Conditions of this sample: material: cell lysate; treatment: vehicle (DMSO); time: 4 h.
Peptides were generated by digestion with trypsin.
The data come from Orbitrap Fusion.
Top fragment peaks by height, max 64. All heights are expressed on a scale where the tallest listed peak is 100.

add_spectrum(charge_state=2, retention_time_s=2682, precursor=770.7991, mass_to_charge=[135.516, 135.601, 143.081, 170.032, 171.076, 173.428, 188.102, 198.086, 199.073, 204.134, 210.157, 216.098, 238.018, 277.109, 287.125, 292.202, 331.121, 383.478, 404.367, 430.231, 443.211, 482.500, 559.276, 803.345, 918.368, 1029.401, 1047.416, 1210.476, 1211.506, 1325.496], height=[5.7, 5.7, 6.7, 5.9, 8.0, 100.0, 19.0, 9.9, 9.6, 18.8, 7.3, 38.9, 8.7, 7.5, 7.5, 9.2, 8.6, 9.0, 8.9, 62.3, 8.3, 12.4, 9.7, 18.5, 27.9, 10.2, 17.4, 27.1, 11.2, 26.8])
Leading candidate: NTDYEDEDEPEGK
Estimated confidence: 99%
Modifications: none
Error: -0.8 ppm
Bonds covered: 8 of 12
Protein's organism: [Clostridium] asparagiforme
Measured neutral mass: 1539.584 Da
Peak labels: 188.102 is a(2); 198.086 is b(2)-H2O; 199.073 is b(2)-NH3; 204.134 is y(2); 216.098 is b(2); 331.121 is b(3); 430.231 is y(4); 559.276 is y(5); 803.345 is y(7); 918.368 is y(8); 1029.401 is y(9)-H2O; 1047.416 is y(9); 1210.476 is y(10); 1325.496 is y(11)